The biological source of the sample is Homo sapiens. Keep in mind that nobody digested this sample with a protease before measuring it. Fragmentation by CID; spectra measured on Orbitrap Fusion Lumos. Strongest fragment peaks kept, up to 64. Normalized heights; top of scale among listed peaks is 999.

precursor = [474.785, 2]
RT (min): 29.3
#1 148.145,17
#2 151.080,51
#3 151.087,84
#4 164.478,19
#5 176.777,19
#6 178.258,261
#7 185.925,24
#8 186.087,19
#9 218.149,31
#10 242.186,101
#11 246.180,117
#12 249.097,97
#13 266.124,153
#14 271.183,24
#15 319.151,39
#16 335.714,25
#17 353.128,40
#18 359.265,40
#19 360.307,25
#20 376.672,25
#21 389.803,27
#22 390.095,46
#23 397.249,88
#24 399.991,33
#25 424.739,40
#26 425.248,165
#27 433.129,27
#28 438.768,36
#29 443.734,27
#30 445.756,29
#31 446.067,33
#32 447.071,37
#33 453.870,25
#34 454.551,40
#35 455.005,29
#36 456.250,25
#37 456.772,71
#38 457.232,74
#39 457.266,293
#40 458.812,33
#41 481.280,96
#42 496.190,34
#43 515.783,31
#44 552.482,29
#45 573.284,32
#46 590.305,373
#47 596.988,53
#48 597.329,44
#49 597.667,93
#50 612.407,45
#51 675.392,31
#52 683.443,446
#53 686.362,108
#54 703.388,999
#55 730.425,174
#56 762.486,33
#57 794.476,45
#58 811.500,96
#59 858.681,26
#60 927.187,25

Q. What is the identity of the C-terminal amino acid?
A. That is valine (V).

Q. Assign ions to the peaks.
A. 246.180 y2 +KV | 359.265 y3 +I | 612.407 y6 +GPV | 683.443 y7 +A | 811.500 y8 +Q | 266.124 b2 +HQ | 590.305 b6 | 703.388 b7 +I | 794.476 y8-NH3 | 249.097 b2-NH3 | 319.151 b3-H2O | 686.362 b7-NH3 | 675.392 a7 | 242.186 internal-IK

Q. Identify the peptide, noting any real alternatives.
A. HQAGPVIKV - secure, 99%

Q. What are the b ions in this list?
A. b2, b6 and b7.

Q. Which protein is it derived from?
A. RNA-binding protein 7 (RBM7, Q9Y580), residues 31 to 39.

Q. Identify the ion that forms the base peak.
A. m/z 703.388 represents b7, namely the first 7 residues (HQAGPVI), charge 1+.

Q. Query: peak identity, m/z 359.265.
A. The ion y3 gives the peak at m/z 359.265; it corresponds to the last 3 residues (IKV), charge 1+.